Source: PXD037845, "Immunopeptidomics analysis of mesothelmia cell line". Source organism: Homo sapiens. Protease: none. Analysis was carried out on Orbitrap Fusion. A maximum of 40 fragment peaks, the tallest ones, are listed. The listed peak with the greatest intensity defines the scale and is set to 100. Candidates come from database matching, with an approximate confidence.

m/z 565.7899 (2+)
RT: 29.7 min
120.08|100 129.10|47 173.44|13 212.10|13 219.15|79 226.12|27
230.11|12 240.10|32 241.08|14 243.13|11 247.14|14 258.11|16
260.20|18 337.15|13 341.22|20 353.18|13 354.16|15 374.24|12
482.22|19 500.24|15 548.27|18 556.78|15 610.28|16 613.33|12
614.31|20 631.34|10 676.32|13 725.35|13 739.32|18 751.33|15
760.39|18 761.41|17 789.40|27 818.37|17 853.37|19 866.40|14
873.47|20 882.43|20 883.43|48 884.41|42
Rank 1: QELEQENKL - 99%
Modified residues: none
Formula: C47H79N13O19
Calculated monoisotopic mass: 1129.5615 Da
Mass error: +3.3 ppm
Intensity explained: 35%
Bond coverage: 5 of 8
Protein match: A-kinase anchor protein 9 (AKAP9, Q99996)
Location: 2245-2253
Species: Homo sapiens
Assignments: 260.20 y_2 +KL, 374.24 y_3 +N, 631.34 y_5 +QE, 760.39 y_6 +E, 873.47 y_7 +L, 258.11 b_2 +QE, 500.24 b_4 +LE, 613.33 y_5-H2O, 614.31 y_5-NH3, 240.10 b_2-H2O, 241.08 b_2-NH3, 353.18 b_3-H2O, 354.16 b_3-NH3, 482.22 b_4-H2O, 610.28 b_5-H2O, 739.32 b_6-H2O, 853.37 b_7-H2O, 230.11 a_2, 556.78 p-H2O^2